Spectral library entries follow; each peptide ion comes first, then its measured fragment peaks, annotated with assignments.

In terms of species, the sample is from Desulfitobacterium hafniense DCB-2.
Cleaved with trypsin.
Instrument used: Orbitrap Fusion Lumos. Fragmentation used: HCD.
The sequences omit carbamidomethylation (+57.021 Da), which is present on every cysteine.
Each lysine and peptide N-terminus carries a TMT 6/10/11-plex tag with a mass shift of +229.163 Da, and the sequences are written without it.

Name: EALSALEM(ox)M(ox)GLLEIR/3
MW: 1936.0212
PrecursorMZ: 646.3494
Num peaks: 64
102.055 65 imm E
158.093 52 y1-NH3
167.082 34
175.120 234 y1
178.252 51
195.077 35
196.061 26
203.086 29
205.065 27 internal M(ox)G
213.088 38
215.140 51 internal LE-CO
230.171 89 intact tag
231.081 28
243.135 94 internal LE
254.151 27
259.076 72 internal EM(ox)-H2O
271.178 67 y2-NH3
277.086 62 internal EM(ox)
288.204 444 y2
295.079 44 internal M(ox)M(ox)
306.683 58
331.219 30 a1
342.201 71
359.214 126 b1
402.257 40 a2
406.112 44
407.749 35
417.247 203 y3
430.252 257 b2
463.133 38
499.346 47
515.341 57 a3
519.319 34
530.332 304 y4
543.336 307 b3
546.311 31
547.314 119
602.373 47 a4
604.019 42
612.358 348 b4-H2O
618.388 60
626.363 26
626.864 27
630.368 669 b4
643.416 124 y5
655.400 29
673.411 146 a5
683.395 240 b5-H2O
700.437 465 y6
701.405 999 b5
756.451 50
783.474 265 y7-CH4SO
786.495 53 a6
814.490 386 b6
847.473 104 y7
866.512 203
930.510 112 y8-CH4SO
943.533 251 b7
977.544 108
994.508 26 y8
995.554 175
1041.542 44
1059.553 79 y9-CH4SO
1090.568 27 b8
Conf.: very strong